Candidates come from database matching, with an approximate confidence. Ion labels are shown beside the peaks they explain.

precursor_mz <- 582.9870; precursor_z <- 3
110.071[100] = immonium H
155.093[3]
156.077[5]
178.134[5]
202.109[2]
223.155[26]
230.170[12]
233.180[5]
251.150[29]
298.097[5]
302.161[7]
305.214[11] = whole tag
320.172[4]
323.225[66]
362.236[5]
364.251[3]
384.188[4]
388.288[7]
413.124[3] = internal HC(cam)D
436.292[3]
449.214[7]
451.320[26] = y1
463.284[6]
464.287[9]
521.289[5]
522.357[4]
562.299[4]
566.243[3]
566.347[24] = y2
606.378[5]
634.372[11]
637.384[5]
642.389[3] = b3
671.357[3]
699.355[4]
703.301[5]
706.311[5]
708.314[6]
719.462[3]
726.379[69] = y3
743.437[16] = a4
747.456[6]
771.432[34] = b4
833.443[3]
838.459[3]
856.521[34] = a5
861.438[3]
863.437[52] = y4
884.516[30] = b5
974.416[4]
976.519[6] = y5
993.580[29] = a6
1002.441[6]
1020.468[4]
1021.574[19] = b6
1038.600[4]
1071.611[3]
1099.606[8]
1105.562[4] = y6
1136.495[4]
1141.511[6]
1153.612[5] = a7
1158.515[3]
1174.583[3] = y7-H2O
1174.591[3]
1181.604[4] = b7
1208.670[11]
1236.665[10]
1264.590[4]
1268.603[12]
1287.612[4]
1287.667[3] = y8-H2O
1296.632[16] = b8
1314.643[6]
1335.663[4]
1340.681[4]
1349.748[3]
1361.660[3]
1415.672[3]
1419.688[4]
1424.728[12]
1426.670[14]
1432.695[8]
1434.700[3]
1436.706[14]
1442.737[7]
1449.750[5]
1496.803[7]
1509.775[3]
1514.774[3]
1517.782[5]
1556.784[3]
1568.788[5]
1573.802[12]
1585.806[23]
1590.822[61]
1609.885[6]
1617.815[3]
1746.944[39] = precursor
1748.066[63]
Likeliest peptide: (tmtpro)-HLSELHC(cam)DK(tmtpro) - 99%
Elemental formula: C63[13C]14H125N17[15N]4O22S
Theoretical neutral mass: 1745.9380 Da
Precursor error: +0.7 ppm
Matched intensity: 45%
Stretches of unproven order: H1-S3

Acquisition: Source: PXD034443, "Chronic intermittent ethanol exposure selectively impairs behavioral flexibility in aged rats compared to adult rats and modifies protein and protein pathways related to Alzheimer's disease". Organism: Rattus norvegicus. Recorded for this sample: material: hippocampus; time: young adult (8 weeks old at start); tmt mix: ethanol gavage and water gavage rats; fraction: 14. Peptides were generated by digestion with trypsin. The instrument in this experiment was Q Exactive HF.